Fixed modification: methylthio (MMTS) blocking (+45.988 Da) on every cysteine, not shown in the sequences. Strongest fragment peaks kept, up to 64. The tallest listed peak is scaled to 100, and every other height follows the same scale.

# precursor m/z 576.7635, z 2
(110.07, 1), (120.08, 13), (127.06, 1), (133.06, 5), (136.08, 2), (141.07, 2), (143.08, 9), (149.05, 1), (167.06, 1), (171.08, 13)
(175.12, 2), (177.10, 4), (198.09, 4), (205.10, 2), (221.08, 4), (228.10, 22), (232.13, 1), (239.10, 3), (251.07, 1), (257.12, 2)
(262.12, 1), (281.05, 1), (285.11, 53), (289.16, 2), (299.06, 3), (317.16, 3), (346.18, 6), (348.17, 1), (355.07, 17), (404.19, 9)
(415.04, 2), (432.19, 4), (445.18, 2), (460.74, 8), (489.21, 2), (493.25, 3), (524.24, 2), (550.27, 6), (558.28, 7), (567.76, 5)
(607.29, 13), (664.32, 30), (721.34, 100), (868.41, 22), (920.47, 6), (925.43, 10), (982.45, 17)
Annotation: none made
Ranking: no confident match
Observed mass: 1151.512 Da

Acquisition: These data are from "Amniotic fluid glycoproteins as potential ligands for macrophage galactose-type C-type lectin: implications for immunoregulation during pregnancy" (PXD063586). Sample organism: Homo sapiens. Experimental condition: material: amniotic fluid. Digest: trypsin. The instrument in this experiment was Orbitrap Exploris 480.